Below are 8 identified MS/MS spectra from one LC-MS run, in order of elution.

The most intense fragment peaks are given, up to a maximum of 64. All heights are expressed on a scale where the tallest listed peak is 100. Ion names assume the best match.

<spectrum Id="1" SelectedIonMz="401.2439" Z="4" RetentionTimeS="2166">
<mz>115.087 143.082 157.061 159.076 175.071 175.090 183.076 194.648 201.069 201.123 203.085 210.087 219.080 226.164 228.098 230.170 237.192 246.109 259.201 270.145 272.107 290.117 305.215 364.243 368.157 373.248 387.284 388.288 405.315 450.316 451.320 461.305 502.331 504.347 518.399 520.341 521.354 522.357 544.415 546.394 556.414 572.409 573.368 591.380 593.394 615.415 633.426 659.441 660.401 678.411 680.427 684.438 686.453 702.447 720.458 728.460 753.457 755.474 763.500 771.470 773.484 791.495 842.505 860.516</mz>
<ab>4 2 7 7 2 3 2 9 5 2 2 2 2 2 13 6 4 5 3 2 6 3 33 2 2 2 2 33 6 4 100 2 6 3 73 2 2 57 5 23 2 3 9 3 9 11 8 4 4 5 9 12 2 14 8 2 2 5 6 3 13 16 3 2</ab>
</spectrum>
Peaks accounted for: 451.320 -> y1 +K(tmtpro) | 226.164 -> y1++ | 522.357 -> y2 +A | 593.394 -> y3 +A | 680.427 -> y4 +S | 546.394 -> b2 +K(tmtpro)L | 633.426 -> b3 +S | 720.458 -> b4 +S | 791.495 -> b5 +A | 504.347 -> y2-H2O | 615.415 -> b3-H2O | 702.447 -> b4-H2O | 773.484 -> b5-H2O | 405.315 -> a1 | 518.399 -> a2 | 763.500 -> a5 | 115.087 -> internal-AA-CO | 143.082 -> internal-AA | 157.061 -> internal-SS-H2O | 159.076 -> internal-SA | 175.071 -> internal-SS | 175.090 -> internal-AM-CO | 201.069 -> internal-MS-H2O | 201.123 -> internal-LS | 203.085 -> internal-AM | 219.080 -> internal-MS | 228.098 -> internal-SSA-H2O | 246.109 -> internal-SSA | 272.107 -> internal-SAM-H2O | 290.117 -> internal-SAM | 305.215 -> tag ion
Peptide call: K(tmtpro)LSSAMSAAK(tmtpro) [good, 95%]
Theoretical neutral mass: 1600.9468 Da
Organism: Rattus norvegicus
Stretches of unproven order: K1-L2

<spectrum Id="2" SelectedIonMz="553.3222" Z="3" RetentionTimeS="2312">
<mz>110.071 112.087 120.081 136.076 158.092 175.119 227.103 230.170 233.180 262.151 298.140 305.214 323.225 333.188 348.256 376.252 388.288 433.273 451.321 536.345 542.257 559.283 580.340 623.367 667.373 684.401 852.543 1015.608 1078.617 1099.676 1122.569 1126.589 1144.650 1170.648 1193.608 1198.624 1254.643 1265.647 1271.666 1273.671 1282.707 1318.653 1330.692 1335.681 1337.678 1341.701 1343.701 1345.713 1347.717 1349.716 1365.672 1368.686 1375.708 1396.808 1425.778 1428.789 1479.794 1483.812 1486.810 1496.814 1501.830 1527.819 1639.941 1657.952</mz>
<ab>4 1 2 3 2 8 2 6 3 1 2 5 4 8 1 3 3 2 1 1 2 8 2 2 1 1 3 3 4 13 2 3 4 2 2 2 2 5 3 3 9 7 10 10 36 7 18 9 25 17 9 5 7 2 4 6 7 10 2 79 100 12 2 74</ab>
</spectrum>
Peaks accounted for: 175.119 -> y1 +R | 262.151 -> y2 +S | 333.188 -> y3 +A | 559.283 -> y5 +PE | 1078.617 -> y7 +SK(tmtpro) | 1282.707 -> y9 +GF | 376.252 -> b1 +(tmtpro)-A | 433.273 -> b2 +G | 580.340 -> b3 +F | 667.373 -> b4 +S | 1099.676 -> b5 +K(tmtpro) | 1396.808 -> b8 +PEA | 158.092 -> y1-NH3 | 542.257 -> y5-NH3 | 348.256 -> a1 | 1657.952 -> parent | 112.087 -> immonium R-NH3 | 120.081 -> immonium F | 305.214 -> tag ion
Peptide call: (tmtpro)-AGFSK(tmtpro)PEASR [good, 90%]
Theoretical neutral mass: 1656.9444 Da
Organism: Rattus norvegicus
Stretches of unproven order: P6-E7

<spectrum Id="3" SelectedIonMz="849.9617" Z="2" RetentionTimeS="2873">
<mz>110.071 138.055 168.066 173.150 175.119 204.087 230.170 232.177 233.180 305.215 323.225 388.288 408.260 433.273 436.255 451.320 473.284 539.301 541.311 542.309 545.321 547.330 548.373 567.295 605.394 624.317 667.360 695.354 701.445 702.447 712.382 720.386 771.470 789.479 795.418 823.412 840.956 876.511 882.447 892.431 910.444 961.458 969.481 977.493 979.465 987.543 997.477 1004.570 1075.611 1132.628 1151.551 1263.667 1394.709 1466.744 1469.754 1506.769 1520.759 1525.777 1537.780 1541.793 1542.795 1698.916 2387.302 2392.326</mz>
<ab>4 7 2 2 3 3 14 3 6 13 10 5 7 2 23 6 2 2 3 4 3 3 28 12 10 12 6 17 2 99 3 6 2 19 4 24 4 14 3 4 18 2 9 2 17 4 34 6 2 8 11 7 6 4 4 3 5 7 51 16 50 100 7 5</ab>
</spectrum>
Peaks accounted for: 451.320 -> y1 +K(tmtpro) | 548.373 -> y2 +P | 605.394 -> y3 +G | 702.447 -> y4 +P | 789.479 -> y5 +S | 876.511 -> y6 +S | 1004.570 -> y7 +Q | 1075.611 -> y8 +A | 1132.628 -> y9 +G | 1263.667 -> y10 +M | 436.255 -> b1 +(tmtpro)-M | 567.295 -> b2 +M | 624.317 -> b3 +G | 695.354 -> b4 +A | 823.412 -> b5 +Q | 910.444 -> b6 +S | 997.477 -> b7 +S | 1151.551 -> b9 +PG | 771.470 -> y5-H2O | 987.543 -> y7-NH3 | 892.431 -> b6-H2O | 979.465 -> b7-H2O | 408.260 -> a1 | 539.301 -> a2 | 667.360 -> a4 | 795.418 -> a5 | 882.447 -> a6 | 969.481 -> a7 | 840.956 -> parent-H2O++ | 1698.916 -> parent | 305.215 -> tag ion
Peptide call: (tmtpro)-MMGAQSSPGPK(tmtpro) [firm, 99%]
Theoretical neutral mass: 1697.9090 Da
Organism: Rattus norvegicus
Termini: one end was not made by the enzyme
Stretches of unproven order: none

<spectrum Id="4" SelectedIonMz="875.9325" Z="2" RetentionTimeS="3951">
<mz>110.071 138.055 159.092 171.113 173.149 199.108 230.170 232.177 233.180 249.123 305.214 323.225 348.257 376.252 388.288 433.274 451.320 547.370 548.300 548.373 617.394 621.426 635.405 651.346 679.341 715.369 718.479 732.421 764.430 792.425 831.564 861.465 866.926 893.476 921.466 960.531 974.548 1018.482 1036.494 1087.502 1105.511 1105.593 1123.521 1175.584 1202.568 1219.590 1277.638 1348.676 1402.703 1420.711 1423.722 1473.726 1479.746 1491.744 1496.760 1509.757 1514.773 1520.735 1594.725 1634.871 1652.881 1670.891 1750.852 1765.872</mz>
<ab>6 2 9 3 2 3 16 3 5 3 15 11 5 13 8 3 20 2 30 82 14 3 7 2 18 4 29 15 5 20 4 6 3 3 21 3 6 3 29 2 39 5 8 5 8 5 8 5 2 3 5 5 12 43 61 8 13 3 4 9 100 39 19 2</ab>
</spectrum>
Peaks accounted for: 451.320 -> y1 +K(tmtpro) | 548.373 -> y2 +P | 715.369 -> y3 +S(ph) | 376.252 -> b1 +(tmtpro)-A | 433.274 -> b2 +G | 548.300 -> b3 +D | 679.341 -> b4 +M | 792.425 -> b5 +L | 921.466 -> b6 +E | 1036.494 -> b7 +D | 617.394 -> y3-H3PO4 | 732.421 -> y4-H3PO4 | 861.465 -> y5-H3PO4 | 974.548 -> y6-H3PO4 | 1105.593 -> y7-H3PO4 | 1277.638 -> y9-H3PO4 | 1018.482 -> b7-H2O | 1105.511 -> b8-H3PO4 | 1202.568 -> b9-H3PO4 | 348.257 -> a1 | 651.346 -> a4 | 764.430 -> a5 | 893.476 -> a6 | 866.926 -> parent-H2O++ | 1750.852 -> parent | 305.214 -> tag ion
Peptide call: (tmtpro)-AGDMLEDS(ph)PK(tmtpro) [firm, 99%]
Theoretical neutral mass: 1749.8505 Da
Organism: Rattus norvegicus
Stretches of unproven order: none

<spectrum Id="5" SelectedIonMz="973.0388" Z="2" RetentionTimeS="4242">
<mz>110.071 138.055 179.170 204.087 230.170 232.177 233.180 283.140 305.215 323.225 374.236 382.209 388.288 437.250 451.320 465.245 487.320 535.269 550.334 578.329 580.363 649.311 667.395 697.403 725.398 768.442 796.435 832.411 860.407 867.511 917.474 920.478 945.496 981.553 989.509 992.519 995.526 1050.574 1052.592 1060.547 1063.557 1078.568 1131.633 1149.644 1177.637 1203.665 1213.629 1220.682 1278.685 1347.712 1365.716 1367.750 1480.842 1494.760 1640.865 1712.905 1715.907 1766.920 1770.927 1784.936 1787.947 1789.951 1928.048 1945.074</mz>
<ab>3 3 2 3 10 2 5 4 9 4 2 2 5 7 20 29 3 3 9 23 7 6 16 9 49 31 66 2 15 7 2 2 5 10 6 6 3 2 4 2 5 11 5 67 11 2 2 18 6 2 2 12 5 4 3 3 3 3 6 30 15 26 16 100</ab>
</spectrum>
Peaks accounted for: 451.320 -> y1 +K(tmtpro) | 580.363 -> y2 +E | 667.395 -> y3 +S | 768.442 -> y4 +T | 867.511 -> y5 +V | 981.553 -> y6 +N | 1052.592 -> y7 +A | 1149.644 -> y8 +P | 1220.682 -> y9 +A | 1367.750 -> y10 +F | 1480.842 -> y11 +I | 465.245 -> b1 +(tmtpro)-C(cam) | 578.329 -> b2 +I | 725.398 -> b3 +F | 796.435 -> b4 +A | 1078.568 -> b7 +PAN | 1177.637 -> b8 +V | 1278.685 -> b9 +T | 1365.716 -> b10 +S | 1494.760 -> b11 +E | 1131.633 -> y8-H2O | 1203.665 -> y9-NH3 | 1347.712 -> b10-H2O | 437.250 -> a1 | 550.334 -> a2 | 697.403 -> a3 | 1050.574 -> a7 | 1945.074 -> parent | 283.140 -> internal-PAN | 382.209 -> internal-PANV | 305.215 -> tag ion
Peptide call: (tmtpro)-C(cam)IFAPANVTSEK(tmtpro) [firm, 99%]
Theoretical neutral mass: 1944.0636 Da
Organism: Rattus norvegicus
Termini: one end was not made by the enzyme
Stretches of unproven order: none

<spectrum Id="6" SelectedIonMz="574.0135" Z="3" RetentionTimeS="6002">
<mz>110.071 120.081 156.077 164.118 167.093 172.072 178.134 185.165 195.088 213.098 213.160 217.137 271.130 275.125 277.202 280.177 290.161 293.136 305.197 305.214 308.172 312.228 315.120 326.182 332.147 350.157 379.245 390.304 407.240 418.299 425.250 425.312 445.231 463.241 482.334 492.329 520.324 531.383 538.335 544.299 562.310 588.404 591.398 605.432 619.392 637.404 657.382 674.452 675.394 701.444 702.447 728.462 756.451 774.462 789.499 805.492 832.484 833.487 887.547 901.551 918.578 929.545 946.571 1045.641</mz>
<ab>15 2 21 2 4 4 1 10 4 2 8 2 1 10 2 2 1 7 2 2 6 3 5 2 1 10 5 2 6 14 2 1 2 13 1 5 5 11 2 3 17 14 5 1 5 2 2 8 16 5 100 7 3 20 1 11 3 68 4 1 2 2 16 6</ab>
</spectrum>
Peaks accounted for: 156.077 -> y1 +H | 293.136 -> y2 +H | 350.157 -> y3 +G | 463.241 -> y4 +L | 562.310 -> y5 +V | 675.394 -> y6 +I | 774.462 -> y7 +V | 887.547 -> y8 +I | 418.299 -> b1 +(tmtpro)-L | 531.383 -> b2 +L | 588.404 -> b3 +G | 702.447 -> b4 +N | 833.487 -> b5 +M | 946.571 -> b6 +I | 1045.641 -> b7 +V | 275.125 -> y2-H2O | 332.147 -> y3-H2O | 445.231 -> y4-H2O | 929.545 -> b6-NH3 | 390.304 -> a1 | 674.452 -> a4 | 805.492 -> a5 | 918.578 -> a6 | 167.093 -> internal-GH-CO | 172.072 -> internal-GN | 185.165 -> internal-IV-CO | 195.088 -> internal-GH | 213.160 -> internal-IV | 308.172 -> internal-LGH | 312.228 -> internal-VIV | 407.240 -> internal-VLGH | 425.312 -> internal-IVIV | 110.071 -> immonium H | 305.214 -> tag ion
Peptide call: (tmtpro)-LLGNMIVIVLGHH [firm, 99%]
Theoretical neutral mass: 1719.0190 Da
Termini: one end was not made by the enzyme
Stretches of unproven order: none

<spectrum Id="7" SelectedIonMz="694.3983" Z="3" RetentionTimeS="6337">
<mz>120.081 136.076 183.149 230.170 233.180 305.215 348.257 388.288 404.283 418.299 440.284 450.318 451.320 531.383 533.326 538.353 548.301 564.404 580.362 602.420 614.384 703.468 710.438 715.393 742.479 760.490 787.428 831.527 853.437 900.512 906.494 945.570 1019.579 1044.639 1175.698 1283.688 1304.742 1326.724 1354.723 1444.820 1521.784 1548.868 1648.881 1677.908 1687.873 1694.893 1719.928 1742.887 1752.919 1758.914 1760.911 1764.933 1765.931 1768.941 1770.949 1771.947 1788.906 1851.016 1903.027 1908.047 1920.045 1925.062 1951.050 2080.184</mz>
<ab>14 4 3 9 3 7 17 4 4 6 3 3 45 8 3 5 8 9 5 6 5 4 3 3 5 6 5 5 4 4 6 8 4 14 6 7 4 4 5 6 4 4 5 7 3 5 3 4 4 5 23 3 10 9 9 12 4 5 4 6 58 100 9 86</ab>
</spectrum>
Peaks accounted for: 451.320 -> y1 +K(tmtpro) | 614.384 -> y2 +Y | 1175.698 -> y7 | 1304.742 -> y8 +E | 1548.868 -> y10 +ML | 1677.908 -> y11 +E | 404.283 -> b1 +(tmtpro)-V | 533.326 -> b2 +E | 906.494 -> b5 +MLE | 1019.579 -> b6 +I | 1283.688 -> b8 +IE(na) | 1354.723 -> b9 +A | 710.438 -> y3-NH3 | 1326.724 -> a9 | 136.076 -> immonium Y | 305.215 -> tag ion
Peptide call: (tmtpro)-VEMLEIIEAIYK(tmtpro) with a sodium ion in place of a proton (+21.982 Da) (unlocalised) [good, 90%]
Organism: Rattus norvegicus

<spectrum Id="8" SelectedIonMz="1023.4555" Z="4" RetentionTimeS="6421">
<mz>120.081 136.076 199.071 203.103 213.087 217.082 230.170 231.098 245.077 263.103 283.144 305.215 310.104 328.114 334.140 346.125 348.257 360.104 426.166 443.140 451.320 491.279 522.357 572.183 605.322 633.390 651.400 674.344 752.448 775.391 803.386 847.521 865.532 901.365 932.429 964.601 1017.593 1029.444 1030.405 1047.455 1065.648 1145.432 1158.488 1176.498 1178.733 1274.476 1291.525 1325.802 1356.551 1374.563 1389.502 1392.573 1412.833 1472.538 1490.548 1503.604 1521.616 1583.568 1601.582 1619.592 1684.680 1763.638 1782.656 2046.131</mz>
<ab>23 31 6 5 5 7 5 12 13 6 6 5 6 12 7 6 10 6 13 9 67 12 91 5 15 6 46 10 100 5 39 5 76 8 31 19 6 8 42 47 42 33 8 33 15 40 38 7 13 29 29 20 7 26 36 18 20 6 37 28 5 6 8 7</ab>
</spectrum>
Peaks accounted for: 451.320 -> y1 +K(tmtpro) | 522.357 -> y2 +A | 651.400 -> y3 +E | 752.448 -> y4 +T | 865.532 -> y5 +I | 964.601 -> y6 +V | 1065.648 -> y7 +T | 1178.733 -> y8 +I | 1325.802 -> y9 +F | 1412.833 -> y10 +S | 491.279 -> b2 +(tmtpro)-GE | 605.322 -> b3 +N | 901.365 -> b5 +S(ph)E | 1030.405 -> b6 +E | 1145.432 -> b7 +D | 1274.476 -> b8 +E | 1389.502 -> b9 +D | 1490.548 -> b10 +T | 1619.592 -> b11 +E | 1782.656 -> b12 +Y | 633.390 -> y3-H2O | 847.521 -> y5-H2O | 674.344 -> b4-H3PO4 | 803.386 -> b5-H3PO4 | 932.429 -> b6-H3PO4 | 1047.455 -> b7-H3PO4 | 1176.498 -> b8-H3PO4 | 1291.525 -> b9-H3PO4 | 1392.573 -> b10-H3PO4 | 1472.538 -> b10-H2O | 1521.616 -> b11-H3PO4 | 1601.582 -> b11-H2O | 1684.680 -> b12-H3PO4 | 199.071 -> internal-DT-H2O | 203.103 -> internal-TE-CO | 213.087 -> internal-TE-H2O | 217.082 -> internal-DT | 231.098 -> internal-TE | 245.077 -> internal-ED | 263.103 -> internal-FD | 328.114 -> internal-EDT-H2O | 334.140 -> internal-FDA | 346.125 -> internal-EDT | 360.104 -> internal-DED | 426.166 -> internal-YFD | 120.081 -> immonium F | 136.076 -> immonium Y | 305.215 -> tag ion
Peptide call: (tmtpro)-GENS(ph)EEDEDTEYFDAMEDSTSFITVITEAK(tmtpro) [firm, 99%]
Theoretical neutral mass: 4089.7947 Da
Organism: Rattus norvegicus
Stretches of unproven order: G1-E2, S4-E5, F13-T20

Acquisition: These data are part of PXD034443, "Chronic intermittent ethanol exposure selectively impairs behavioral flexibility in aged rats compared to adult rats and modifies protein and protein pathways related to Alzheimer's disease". The origin of the sample is Rattus norvegicus. Sample details: material: hippocampus; time: young adult (8 weeks old at start); tmt mix: ethanol gavage and water gavage rats; fraction: 11. Digested with trypsin. MS/MS acquired on Q Exactive HF.